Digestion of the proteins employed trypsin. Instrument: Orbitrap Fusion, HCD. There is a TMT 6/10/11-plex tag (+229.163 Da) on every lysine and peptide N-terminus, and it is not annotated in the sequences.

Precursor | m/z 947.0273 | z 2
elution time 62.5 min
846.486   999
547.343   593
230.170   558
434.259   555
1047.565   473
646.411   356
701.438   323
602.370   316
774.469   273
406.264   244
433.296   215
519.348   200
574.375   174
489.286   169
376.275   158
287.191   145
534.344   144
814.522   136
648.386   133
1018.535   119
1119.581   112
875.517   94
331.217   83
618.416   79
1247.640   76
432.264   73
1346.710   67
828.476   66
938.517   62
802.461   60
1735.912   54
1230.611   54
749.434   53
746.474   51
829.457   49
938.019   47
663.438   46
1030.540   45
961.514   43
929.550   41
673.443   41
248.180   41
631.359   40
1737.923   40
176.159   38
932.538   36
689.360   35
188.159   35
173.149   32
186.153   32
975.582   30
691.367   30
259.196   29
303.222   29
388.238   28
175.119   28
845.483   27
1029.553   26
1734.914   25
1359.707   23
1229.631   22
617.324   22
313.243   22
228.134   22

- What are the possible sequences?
  - GFIVQTGDPTNTGK 99%

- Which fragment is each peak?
  - y1 +K, 376.275
- y2 +G, 433.296
- y3 +T, 534.344
- y4 +N, 648.386
- y5 +T, 749.434
- y6 +P, 846.486
- y7 +D, 961.514
- y8 +G, 1018.535
- y9 +T, 1119.581
- y10 +Q, 1247.640
- y11 +V, 1346.710
- b1 +G, 287.191
- b2 +F, 434.259
- b3 +I, 547.343
- b4 +V, 646.411
- b5 +Q, 774.469
- b6 +T, 875.517
- b7 +G, 932.538
- b8 +D, 1047.565
- b11 +PTN, 1359.707
- y4-NH3, 631.359
- y6-H2O, 828.476
- y6-NH3, 829.457
- y10-H2O, 1229.631
- y10-NH3, 1230.611
- b8-H2O, 1029.553
- b8-NH3, 1030.540
- a1, 259.196
- a2, 406.264
- a3, 519.348
- a4, 618.416
- a5, 746.474
- parent-H2O^2, 938.019
- parent-NH3^2, 938.517
- VQ internal, 228.134
- intact tag, 230.170

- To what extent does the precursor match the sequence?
  Taking 947.0277 as the calculated m/z, the error equals -0.5 ppm.

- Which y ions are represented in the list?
  y1, y2, y3, y4, y5, y6, y7, y8, y9, y10 and y11.

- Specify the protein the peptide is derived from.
  Peptidyl-prolyl cis-trans isomerase (CG11777-RA, B6IDS9), residues 53 to 66; number of other genes with the same peptide: 1.

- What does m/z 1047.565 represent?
  m/z 1047.565 is assigned as b8, that is, the first 8 residues (GFIVQTGD), charge 1+.